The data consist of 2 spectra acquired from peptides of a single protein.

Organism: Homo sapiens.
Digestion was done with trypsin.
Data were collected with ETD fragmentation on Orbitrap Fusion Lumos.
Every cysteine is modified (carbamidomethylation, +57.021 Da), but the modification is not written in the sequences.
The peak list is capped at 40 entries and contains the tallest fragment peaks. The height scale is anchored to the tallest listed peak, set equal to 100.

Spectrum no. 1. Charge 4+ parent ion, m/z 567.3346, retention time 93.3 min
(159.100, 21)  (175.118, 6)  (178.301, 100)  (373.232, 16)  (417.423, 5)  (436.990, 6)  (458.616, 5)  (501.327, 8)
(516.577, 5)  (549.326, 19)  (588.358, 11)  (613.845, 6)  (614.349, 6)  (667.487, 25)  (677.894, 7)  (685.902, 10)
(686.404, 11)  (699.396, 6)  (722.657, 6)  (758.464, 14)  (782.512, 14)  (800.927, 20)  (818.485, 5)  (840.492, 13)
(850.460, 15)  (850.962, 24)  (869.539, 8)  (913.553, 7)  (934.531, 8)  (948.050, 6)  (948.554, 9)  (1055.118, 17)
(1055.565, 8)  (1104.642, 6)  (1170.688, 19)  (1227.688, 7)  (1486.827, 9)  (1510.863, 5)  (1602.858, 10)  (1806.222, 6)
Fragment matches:
m/z 175.118: y1
m/z 159.100: z1
m/z 373.232: z3
m/z 501.327: z4
m/z 588.358: z5
m/z 758.464: z7
m/z 549.326: z10 2+
m/z 613.845: z11 2+
m/z 677.894: z12 2+
m/z 800.927: z14 2+
m/z 850.460: z15 2+
m/z 667.487: c6
m/z 782.512: c7
m/z 913.553: c8
m/z 1170.688: c10
m/z 840.492: c15 2+
m/z 948.050: c17 2+
m/z 1055.118: c19 2+
m/z 1227.688: z11+H
m/z 1486.827: z13+H
m/z 614.349: z11 2+ M+1
m/z 850.962: z15 2+ M+1
m/z 948.554: c17 2+ M+1
Best candidate: IPLVKVDMKEEPLAVSKLTR (99%)

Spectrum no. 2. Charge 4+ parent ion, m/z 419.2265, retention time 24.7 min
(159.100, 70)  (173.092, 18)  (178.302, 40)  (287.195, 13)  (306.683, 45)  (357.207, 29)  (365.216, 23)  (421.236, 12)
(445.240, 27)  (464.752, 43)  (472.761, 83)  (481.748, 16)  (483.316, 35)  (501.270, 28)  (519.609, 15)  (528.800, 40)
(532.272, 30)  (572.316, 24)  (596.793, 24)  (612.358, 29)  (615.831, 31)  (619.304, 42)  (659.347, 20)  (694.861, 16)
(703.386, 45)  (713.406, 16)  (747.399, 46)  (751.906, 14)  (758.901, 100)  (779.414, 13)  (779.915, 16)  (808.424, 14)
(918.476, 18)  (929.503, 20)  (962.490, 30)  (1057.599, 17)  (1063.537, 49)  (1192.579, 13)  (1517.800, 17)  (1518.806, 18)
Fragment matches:
m/z 159.100: z1
m/z 287.195: z2
m/z 483.316: z4
m/z 612.358: z5
m/z 306.683: z5 2+
m/z 713.406: z6
m/z 357.207: z6 2+
m/z 421.236: z7 2+
m/z 464.752: z8 2+
m/z 528.800: z9 2+
m/z 572.316: z10 2+
m/z 615.831: z11 2+
m/z 659.347: z12 2+
m/z 519.609: z15 3+
m/z 445.240: c5
m/z 532.272: c6
m/z 619.304: c7
m/z 747.399: c8
m/z 962.490: c10
m/z 481.748: c10 2+
m/z 1063.537: c11
m/z 1192.579: c12
m/z 596.793: c12 2+
m/z 694.861: c14 2+
m/z 758.901: c15 2+
m/z 929.503: z8+H
m/z 1057.599: z9+H
Best candidate: TAPASSSKSQTEVPKR (99%)

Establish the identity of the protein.
Proliferation marker protein Ki-67 (MKI67, P46013).